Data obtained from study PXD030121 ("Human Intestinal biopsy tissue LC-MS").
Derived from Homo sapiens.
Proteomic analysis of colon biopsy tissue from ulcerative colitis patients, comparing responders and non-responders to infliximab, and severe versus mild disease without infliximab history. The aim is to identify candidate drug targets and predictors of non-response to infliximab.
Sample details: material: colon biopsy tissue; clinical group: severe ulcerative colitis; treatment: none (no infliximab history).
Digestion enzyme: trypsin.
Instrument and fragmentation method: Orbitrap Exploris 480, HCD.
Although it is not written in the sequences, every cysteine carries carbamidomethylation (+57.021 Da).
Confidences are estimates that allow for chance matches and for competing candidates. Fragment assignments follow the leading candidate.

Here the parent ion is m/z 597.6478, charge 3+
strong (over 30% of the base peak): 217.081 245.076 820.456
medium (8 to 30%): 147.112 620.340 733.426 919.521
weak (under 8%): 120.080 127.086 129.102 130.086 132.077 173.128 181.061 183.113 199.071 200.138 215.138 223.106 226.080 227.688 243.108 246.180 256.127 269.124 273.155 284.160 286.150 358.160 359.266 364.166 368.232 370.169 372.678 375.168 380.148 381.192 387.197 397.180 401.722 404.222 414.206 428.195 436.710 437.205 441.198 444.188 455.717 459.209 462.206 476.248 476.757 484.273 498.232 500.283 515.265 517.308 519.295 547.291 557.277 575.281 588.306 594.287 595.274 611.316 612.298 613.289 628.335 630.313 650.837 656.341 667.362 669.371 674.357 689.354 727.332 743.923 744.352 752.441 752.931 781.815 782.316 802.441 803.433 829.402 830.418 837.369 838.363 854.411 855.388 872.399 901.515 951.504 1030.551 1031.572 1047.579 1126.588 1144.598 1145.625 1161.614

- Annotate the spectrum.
  129.10 → y1-18
130.09 → y1-17
147.11 → y1
215.14 → int LT
217.08 → a2
243.11 → int NQ
245.08 → b2
246.18 → y2
273.16 → int TK[+43.0058]
286.15 → int K[+43.0058]N
358.16 → b3
359.27 → y3
364.17 → b6-17^2+
372.68 → b6^2+
375.17 → int LTC
387.20 → int TK[+43.0058]N
401.72 → y7-18^2+
414.21 → int K[+43.0058]NQ
428.20 → b7-17^2+
436.71 → b7^2+
441.20 → b4-18
459.21 → b4
500.28 → int LTK[+43.0058]N
519.30 → y4
612.30 → b5-18
613.29 → b5-17
620.34 → y5
630.31 → b5
727.33 → b6-17
733.43 → y6
744.35 → b6
802.44 → y7-18
803.43 → y7-17
820.46 → y7
854.41 → b7-18
855.39 → b7-17
872.40 → b7
901.52 → y8-18
919.52 → y8
1030.55 → y9-17
1047.58 → y9
1144.60 → y10-17
1161.61 → y10

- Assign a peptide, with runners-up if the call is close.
  DELTK[+43.0058]NQVSLTCLVK
Conf.: 90%
Alternative assignments: n/a

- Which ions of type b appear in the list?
  b2, b3, b4, b5, b6 and b7.